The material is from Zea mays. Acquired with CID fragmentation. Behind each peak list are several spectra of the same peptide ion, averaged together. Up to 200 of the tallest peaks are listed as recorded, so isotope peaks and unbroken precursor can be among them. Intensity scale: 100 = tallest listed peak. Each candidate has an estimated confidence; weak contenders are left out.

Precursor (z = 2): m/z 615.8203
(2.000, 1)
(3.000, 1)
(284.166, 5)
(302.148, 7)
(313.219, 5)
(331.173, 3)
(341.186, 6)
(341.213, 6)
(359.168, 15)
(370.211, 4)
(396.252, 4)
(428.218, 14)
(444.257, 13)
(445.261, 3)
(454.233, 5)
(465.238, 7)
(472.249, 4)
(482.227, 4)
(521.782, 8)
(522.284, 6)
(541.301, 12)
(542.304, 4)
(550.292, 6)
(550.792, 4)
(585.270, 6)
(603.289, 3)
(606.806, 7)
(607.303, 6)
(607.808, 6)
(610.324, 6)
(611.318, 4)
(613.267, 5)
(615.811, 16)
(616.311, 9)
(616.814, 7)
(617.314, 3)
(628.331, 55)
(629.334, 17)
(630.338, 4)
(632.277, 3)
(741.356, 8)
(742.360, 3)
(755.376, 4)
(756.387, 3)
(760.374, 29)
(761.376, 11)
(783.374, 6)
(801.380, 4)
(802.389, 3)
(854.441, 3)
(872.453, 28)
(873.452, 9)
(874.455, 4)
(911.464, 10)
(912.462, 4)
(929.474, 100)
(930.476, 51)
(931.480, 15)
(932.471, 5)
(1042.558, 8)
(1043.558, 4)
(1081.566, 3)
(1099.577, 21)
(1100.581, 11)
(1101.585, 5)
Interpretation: MGIGLMSLSGHK (0.99)
Chemical formula: C52H91N15O15S2
Calculated mass: 1229.6260 Da
Backbone bonds with an ion: 10 of 11
Stretches of unproven order: H11-K12
Annotation: 284.166 -> y2, 302.148 -> b3, 331.173 -> a4, 341.186 -> y3, 341.213 -> int(GIGL), 359.168 -> b4, 428.218 -> y4, 444.257 -> a5, 445.261 -> a5 isotope, 465.238 -> y9++, 472.249 -> b5, 521.782 -> y10++, 522.284 -> y10++ isotope, 541.301 -> y5, 542.304 -> y5 isotope, 550.292 -> y11++, 550.792 -> y11++ isotope, 585.270 -> b6-H2O, 603.289 -> b6, 606.806 -> precursor-H2O++, 607.303 -> precursor-H2O++ isotope, 607.808 -> precursor-H2O++ 2nd isotope, 610.324 -> y6-H2O, 611.318 -> y6-H2O isotope, 615.811 -> precursor++, 616.311 -> precursor++ isotope, 616.814 -> precursor++ 2nd isotope, 617.314 -> precursor++ 3rd isotope, 628.331 -> y6, 629.334 -> y6 isotope, 630.338 -> y6 2nd isotope, 741.356 -> y7-H2O, 742.360 -> y7-H2O isotope, 854.441 -> y8-H2O, 872.453 -> y8, 873.452 -> y8 isotope, 874.455 -> y8 2nd isotope, 911.464 -> y9-H2O, 912.462 -> y9-H2O isotope, 929.474 -> y9, 930.476 -> y9 isotope, 931.480 -> y9 2nd isotope, 932.471 -> y9 3rd isotope, 1042.558 -> y10, 1043.558 -> y10 isotope, 1081.566 -> y11-H2O, 1099.577 -> y11, 1100.581 -> y11 isotope, 1101.585 -> y11 2nd isotope